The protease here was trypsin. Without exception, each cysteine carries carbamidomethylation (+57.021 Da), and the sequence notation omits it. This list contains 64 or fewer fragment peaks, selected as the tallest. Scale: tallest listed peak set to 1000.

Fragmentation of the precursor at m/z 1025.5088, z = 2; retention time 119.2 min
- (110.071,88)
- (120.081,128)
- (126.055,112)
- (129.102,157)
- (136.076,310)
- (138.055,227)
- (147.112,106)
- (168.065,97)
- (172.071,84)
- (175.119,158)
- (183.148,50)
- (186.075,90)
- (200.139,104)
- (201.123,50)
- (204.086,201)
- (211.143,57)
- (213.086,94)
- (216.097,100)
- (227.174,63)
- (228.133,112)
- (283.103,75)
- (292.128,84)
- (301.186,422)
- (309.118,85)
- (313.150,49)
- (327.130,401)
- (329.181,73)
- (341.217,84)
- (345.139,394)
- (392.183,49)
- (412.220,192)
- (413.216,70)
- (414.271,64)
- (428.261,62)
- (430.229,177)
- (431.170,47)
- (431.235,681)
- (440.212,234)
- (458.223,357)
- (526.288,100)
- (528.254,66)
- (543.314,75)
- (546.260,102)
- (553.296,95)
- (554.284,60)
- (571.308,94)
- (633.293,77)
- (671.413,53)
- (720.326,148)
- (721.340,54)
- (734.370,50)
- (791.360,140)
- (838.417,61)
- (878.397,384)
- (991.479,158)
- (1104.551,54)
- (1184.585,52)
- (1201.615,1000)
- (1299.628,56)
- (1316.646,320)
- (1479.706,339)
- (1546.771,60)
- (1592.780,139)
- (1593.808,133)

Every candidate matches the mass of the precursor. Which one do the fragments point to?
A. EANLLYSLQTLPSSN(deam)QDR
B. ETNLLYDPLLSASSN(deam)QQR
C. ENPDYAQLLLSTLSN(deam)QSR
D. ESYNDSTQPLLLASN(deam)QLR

B - ETNLLYDPLLSASSN(deam)QQR. Matched b and y ion counts: 1 for A, 16 for B, 1 for C and 1 for D.

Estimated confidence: strong, 95%
Annotated peaks: 1201.615 = y11, 431.235 = y3, 327.130 = b3-18, 345.139 = b3, 878.397 = y8, 458.223 = b4, 1479.706 = y13, 1316.646 = y12, 136.076 = imm(Y), 440.212 = b4-18, 430.229 = a4, 175.119 = y1, 991.479 = y9, 720.326 = y6, 791.360 = y7, 1592.780 = y14, 228.133 = internal-NL, 200.139 = internal-NL-28, 546.260 = y4, 216.097 = internal-TN, 553.296 = b5-18, 571.308 = b5, 213.086 = b2-18, 341.217 = internal-NLL, 633.293 = y5, 543.314 = a5, 329.181 = internal-TNL, 528.254 = y4-18, 227.174 = internal-LL, 554.284 = b5-17, 211.143 = internal-PL, 1184.585 = y11-17, 734.370 = b6, 183.148 = internal-PL-28, 201.123 = internal-LS, 392.183 = internal-LYD